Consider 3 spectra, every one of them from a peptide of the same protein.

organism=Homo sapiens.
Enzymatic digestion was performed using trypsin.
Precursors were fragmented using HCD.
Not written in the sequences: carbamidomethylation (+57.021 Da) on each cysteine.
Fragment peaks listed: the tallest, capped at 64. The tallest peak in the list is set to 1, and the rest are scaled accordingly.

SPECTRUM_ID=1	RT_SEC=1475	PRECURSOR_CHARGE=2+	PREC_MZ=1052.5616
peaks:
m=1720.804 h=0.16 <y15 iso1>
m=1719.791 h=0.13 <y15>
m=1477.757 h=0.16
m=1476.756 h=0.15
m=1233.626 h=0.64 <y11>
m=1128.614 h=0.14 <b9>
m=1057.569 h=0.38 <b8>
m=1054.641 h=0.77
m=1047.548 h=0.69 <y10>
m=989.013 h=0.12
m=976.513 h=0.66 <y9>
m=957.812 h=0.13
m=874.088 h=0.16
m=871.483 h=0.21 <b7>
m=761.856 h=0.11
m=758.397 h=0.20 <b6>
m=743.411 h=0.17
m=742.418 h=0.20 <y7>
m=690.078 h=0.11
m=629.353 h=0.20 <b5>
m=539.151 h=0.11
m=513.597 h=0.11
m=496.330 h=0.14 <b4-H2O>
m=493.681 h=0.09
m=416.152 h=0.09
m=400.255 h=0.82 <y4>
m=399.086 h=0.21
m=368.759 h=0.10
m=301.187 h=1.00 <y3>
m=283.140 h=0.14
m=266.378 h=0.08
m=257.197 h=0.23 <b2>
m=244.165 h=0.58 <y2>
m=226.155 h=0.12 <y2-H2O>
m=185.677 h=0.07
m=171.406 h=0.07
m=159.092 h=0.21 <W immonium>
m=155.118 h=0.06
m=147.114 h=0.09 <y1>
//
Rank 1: KKKEDELWASFLNDVGPK
Estimated confidence: 0.99

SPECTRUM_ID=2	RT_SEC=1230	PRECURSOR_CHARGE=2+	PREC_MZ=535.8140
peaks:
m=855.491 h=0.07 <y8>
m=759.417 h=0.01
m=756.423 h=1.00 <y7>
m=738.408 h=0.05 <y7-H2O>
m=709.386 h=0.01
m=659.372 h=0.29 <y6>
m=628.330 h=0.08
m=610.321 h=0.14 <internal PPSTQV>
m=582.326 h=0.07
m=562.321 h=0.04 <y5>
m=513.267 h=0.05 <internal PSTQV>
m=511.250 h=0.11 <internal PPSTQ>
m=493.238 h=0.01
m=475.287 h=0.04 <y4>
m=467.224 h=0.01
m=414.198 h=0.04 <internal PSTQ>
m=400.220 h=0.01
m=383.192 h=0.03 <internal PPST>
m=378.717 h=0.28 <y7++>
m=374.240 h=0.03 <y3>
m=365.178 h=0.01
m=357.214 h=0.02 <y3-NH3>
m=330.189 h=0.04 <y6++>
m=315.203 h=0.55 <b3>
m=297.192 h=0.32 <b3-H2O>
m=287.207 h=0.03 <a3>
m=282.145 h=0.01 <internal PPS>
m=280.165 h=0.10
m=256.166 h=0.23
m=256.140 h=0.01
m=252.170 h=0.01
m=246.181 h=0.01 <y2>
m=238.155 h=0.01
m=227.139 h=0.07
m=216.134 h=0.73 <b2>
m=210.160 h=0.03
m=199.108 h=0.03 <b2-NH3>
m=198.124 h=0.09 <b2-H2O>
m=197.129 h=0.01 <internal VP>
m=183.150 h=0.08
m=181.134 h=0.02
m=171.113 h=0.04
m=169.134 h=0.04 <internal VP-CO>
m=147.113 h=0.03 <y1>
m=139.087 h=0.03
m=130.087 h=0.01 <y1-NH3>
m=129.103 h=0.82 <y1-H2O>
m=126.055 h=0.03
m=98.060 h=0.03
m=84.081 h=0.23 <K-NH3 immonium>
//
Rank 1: SKVPPSTQVK
Estimated confidence: 0.99

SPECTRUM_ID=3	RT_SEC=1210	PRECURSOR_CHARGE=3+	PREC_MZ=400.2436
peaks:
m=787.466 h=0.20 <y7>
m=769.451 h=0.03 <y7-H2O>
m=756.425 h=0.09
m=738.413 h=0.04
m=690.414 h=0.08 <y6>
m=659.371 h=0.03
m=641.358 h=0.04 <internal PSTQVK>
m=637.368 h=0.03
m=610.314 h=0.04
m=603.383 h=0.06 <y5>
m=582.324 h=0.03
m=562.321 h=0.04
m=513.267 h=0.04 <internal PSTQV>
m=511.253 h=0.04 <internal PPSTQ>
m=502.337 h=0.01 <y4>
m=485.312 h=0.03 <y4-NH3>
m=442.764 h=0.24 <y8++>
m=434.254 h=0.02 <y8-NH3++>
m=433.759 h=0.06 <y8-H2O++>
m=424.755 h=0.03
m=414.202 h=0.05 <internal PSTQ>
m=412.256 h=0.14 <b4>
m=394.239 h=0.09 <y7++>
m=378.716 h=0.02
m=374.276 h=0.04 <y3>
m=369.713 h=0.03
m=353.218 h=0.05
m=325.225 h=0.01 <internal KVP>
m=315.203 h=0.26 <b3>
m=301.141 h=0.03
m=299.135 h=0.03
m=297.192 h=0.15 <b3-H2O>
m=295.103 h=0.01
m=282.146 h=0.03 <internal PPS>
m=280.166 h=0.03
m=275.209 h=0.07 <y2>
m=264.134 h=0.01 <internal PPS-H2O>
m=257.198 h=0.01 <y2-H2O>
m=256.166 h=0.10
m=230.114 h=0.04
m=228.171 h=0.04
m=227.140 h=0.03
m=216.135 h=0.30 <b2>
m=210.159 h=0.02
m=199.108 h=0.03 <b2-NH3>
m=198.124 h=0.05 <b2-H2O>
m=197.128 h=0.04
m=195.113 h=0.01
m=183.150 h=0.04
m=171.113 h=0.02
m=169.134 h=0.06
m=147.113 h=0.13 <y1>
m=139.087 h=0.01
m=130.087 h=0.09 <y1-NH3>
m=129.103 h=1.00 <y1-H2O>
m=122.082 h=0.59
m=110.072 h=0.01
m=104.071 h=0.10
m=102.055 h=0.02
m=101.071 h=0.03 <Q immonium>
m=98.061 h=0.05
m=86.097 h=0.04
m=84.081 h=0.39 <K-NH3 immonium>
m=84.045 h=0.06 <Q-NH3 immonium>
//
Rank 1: SKVPPSTQVKK
Estimated confidence: 0.99

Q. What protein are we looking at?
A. Craniofacial development protein 1 (CFDP1, Q9UEE9).

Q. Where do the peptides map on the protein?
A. KKKEDELWASFLNDVGPK (107-124), SKVPPSTQVK (125-134), SKVPPSTQVKK (125-135).

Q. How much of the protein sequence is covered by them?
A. Covered: 29 of 299 residues = 10%.